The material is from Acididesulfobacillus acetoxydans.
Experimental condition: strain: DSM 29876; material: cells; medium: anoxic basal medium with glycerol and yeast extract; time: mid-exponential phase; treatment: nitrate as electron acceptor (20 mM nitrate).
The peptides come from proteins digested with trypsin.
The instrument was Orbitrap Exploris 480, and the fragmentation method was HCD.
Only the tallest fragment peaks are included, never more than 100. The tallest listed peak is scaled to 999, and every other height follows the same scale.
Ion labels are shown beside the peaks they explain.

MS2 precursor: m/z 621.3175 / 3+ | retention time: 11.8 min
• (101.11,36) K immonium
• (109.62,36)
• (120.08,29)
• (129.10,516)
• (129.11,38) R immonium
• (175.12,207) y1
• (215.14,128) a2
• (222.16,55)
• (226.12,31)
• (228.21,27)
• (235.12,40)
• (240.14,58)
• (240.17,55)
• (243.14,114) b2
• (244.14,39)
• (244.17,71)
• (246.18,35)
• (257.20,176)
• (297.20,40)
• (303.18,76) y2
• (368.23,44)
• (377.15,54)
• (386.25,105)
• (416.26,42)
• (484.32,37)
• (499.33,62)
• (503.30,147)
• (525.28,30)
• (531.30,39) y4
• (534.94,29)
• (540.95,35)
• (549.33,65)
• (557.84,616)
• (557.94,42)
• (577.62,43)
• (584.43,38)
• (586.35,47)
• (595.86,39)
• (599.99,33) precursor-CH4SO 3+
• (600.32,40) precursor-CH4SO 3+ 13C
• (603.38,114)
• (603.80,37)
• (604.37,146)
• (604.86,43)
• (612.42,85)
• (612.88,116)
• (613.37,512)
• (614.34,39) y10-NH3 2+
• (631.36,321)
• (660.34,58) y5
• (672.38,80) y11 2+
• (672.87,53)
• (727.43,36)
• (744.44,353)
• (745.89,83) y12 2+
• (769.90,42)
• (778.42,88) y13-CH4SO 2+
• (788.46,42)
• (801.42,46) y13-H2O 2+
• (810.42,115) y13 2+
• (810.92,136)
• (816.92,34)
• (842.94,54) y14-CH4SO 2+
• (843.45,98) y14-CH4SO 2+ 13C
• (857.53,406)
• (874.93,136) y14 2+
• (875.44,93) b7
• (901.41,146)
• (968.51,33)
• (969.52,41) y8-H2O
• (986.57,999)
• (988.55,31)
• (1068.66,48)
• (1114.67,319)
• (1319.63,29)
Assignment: IEEM[Oxidation]VEKAQKEVEQR (strong)
PTMs: oxidation on M4 | Chemical formula: C77H132N22O29S | Precursor mass error: +3.0 ppm | Explained intensity: 20% | Bond coverage: 9 of 14 | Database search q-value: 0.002 | Source protein: Ribonuclease Y (rny, A0A8S0WH74) | Position in protein: 280-294 | Taxon: Acididesulfobacillus acetoxydans | Neutral mass: 1860.931 Da
Likely co-fragmented peptide: KKELLQSLQR, 2+, precursor 621.88. Ions: b2 257.20, b3 386.25, y3 416.26, b4 499.33, y4 503.30, b5 612.42, y5 631.36, y6 744.44, y7 857.53, y8 986.57, b9 1068.66, y9 1114.67